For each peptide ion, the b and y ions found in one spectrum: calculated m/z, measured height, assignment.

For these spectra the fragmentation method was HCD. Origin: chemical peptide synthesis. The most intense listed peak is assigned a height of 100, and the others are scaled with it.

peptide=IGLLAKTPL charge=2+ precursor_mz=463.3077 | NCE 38
132.102 14 y1
171.113 41 b2
229.155 100 y2
265.171 3 y5 2+
284.197 53 b3
330.202 24 y3
378.255 6 y7 2+
458.297 6 y4
529.334 10 y5
642.419 3 y6
697.461 3 b7

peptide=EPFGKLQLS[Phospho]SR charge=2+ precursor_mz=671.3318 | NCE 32
175.119 82 y1
227.103 41 b2
262.151 100 y2
606.810 32 y10 2+
672.372 21 b6
783.376 30 y6

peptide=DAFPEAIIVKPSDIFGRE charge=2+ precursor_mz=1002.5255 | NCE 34
148.060 6 y1
187.071 10 b2
334.140 14 b3
361.183 4 y3
431.193 4 b4
508.251 9 y4
560.235 7 b5
621.336 32 y5
631.272 34 b6
687.393 6 y12 2+
722.912 10 y13 2+
736.362 4 y6
744.356 23 b7
823.394 4 y7
835.959 70 y15 2+
857.440 10 b8
909.493 8 y16 2+
920.447 100 y8
945.012 4 y17 2+
956.509 3 b9
1048.542 51 y9
1147.611 52 y10
1260.695 39 y11
1373.779 10 y12
1444.816 5 y13
1670.911 4 y15

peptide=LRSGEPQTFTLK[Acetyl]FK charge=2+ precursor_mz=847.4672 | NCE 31
147.113 44 y1
270.192 10 b2
294.181 93 y2
464.287 73 y3
543.289 73 b5
559.285 14 b10 2+
577.371 26 y4
615.828 9 b11 2+
678.419 11 y5
700.880 8 b12 2+
768.400 33 b7
869.448 12 b8
926.535 9 y7
1016.516 30 b9
1117.564 41 b10
1151.646 54 y9
1230.648 69 b11
1400.753 100 b12
1547.822 32 b13

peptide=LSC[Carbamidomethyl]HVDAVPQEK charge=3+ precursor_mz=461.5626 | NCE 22
147.113 1 y1
201.123 8 b2
251.137 19 y4 2+
276.155 2 y2
299.144 1 b5 2+
300.671 1 y5 2+
356.658 6 b6 2+
392.176 11 b7 2+
404.214 1 y3
441.711 7 b8 2+
498.213 4 b4
501.267 87 y4
511.767 8 y9 2+
591.782 38 y10 2+
597.281 1 b5
600.335 3 y5
635.298 100 y11 2+
671.372 5 y6
712.308 2 b6
783.345 30 b7
786.399 7 y7
882.414 6 b8
885.468 2 y8

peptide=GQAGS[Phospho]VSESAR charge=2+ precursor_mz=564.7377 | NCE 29
175.119 12 y1
186.087 100 b2
257.124 24 b3
333.188 20 y3
462.231 11 y4
472.198 13 y9 2+
549.263 79 y5
648.331 18 y6
815.329 6 y7
872.351 23 y8
943.388 53 y9

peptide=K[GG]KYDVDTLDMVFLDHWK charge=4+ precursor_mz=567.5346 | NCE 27
147.113 9 y1
325.169 10 b4 2+
333.192 19 y2
349.685 7 y5 2+
371.240 4 b2
374.703 10 b5 2+
423.219 33 y6 2+
432.217 19 b6 2+
435.222 3 y10 3+
468.904 5 y11 3+
470.251 12 y3
472.753 10 y7 2+
482.740 19 b7 2+
507.247 3 y12 3+
534.303 4 b3
538.273 22 y8 2+
539.282 20 b8 2+
540.269 9 y13 3+
585.278 31 y4
595.787 76 y9 2+
596.796 86 b9 2+
649.330 26 b4
652.329 46 y10 2+
662.316 22 b10 2+
675.664 5 y16 3+
698.362 48 y5
702.853 44 y11 2+
711.850 12 b11 2+
748.399 15 b5
760.366 68 y12 2+
809.900 8 y13 2+
845.430 100 y6
863.426 10 b6
867.414 4 y14 2+
944.499 26 y7
948.945 7 y15 2+
964.473 9 b7
1075.539 9 y8
1190.566 14 y9
1192.584 10 b9

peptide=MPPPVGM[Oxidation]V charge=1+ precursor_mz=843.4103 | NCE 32
229.101 15 b2
265.122 1 y2
322.143 2 y3
326.153 41 b3
423.206 4 b4
518.264 15 y5
522.274 10 b5
579.296 7 b6
615.317 100 y6
712.370 48 y7
726.331 5 b7